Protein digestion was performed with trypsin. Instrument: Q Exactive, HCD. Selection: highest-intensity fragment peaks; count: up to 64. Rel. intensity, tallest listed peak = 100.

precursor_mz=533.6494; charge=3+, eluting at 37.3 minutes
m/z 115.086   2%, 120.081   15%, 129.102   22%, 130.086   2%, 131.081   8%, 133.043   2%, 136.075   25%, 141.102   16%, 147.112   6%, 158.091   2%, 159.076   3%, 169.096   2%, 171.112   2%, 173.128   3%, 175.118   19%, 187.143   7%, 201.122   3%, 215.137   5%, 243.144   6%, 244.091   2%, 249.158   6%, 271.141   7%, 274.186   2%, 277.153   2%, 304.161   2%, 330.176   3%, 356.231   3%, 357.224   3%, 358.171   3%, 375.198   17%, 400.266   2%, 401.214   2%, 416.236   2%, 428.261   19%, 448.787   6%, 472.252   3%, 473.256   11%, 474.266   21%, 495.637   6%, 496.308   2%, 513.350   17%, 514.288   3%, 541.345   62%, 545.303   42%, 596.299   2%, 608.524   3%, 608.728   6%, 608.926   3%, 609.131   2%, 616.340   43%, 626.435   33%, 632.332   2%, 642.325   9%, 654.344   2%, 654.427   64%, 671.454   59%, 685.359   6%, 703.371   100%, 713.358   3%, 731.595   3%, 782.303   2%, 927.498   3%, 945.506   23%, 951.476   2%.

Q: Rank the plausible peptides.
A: RTVALIK[GG]SAAVAER, 99%

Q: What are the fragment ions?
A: internal SA-28 = 131.081; y1-17 = 158.091; internal SA = 159.076; internal VA = 171.112; internal TV-28 = 173.128; y1 = 175.118; internal TV = 201.122; y2 = 304.161; internal K[GG]S = 330.176; internal IK[GG] = 356.231; b3 = 357.224; y3-17 = 358.171; y3 = 375.198; a4 = 400.266; internal K[GG]SA = 401.214; b4 = 428.261; b7^2 = 448.787; internal K[GG]SAA = 472.252; y8^2 = 473.256; y4 = 474.266; a5 = 513.350; b5 = 541.345; y5 = 545.303; y6 = 616.340; a6 = 626.435; b6 = 654.427; y7-18 = 685.359; y7 = 703.371; y8-18 = 927.498; y8 = 945.506

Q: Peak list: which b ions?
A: b3, b4, b5, b6 and b7.

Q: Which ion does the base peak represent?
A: m/z 703.371 is due to y7, that is, the last 7 residues (SAAVAER), charge 1+.

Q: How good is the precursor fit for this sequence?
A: m/z (calc) = 533.6494; error = 0.0 ppm.

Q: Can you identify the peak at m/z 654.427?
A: The ion observed at m/z 654.427 is b6. It represents the first 6 residues (RTVALI), charge 1+.